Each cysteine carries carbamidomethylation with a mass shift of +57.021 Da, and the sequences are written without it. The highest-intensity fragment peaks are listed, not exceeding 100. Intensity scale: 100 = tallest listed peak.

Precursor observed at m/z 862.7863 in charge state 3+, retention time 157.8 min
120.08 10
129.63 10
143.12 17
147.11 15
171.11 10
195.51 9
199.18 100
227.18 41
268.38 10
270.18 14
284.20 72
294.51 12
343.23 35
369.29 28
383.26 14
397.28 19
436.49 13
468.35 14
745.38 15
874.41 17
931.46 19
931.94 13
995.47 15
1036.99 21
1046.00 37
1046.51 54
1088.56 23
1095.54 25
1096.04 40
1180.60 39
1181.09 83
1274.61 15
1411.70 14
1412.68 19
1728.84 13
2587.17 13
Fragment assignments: {"y_1": 147.11, "y_3": 343.23, "y_7": 745.38, "y_8": 874.41, "y_10": 1088.56, "y_11": 1274.61, "y_12": 1411.70, "y_16²⁺": 931.46, "y_17²⁺": 995.47, "y_18²⁺": 1046.00, "y_19²⁺": 1095.54, "y_21²⁺": 1180.60, "b_2": 227.18, "b_3": 284.20, "b_4": 397.28, "y_18-H2O²⁺": 1036.99, "a_2": 199.18, "a_4": 369.29, "int. LG-CO": 143.12, "int. LG": 171.11, "int. GLV": 270.18, "int. LGLV": 383.26, "y_18²⁺+i": 1046.51, "y_19²⁺+i": 1096.04}
Shortlist:
1. LLGLVTQTSVYHWTIEGESEPVK | 0.99
Monoisotopic mass: 2585.3377 Da
Precursor mass error: -0.3 ppm
Bonds covered: 13 of 22
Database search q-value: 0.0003
Measured neutral mass: 2585.337 Da
Residues whose order the peaks leave open: T8-Y11, T14-I15, G17-E20, P21-V22

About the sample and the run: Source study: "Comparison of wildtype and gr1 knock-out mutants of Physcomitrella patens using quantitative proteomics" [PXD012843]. The sample was obtained from Physcomitrium patens. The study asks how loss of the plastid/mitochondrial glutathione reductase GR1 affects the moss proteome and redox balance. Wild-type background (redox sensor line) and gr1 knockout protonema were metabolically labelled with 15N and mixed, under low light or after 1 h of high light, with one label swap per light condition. Sample conditions: material: protonema; treatment: high light; time: 1 h; mixed genotypes: wild type background (plastid roGFP2 sensor line) and gr1 knockout. Digestion protease: trypsin. Instrument: Q Exactive, HCD.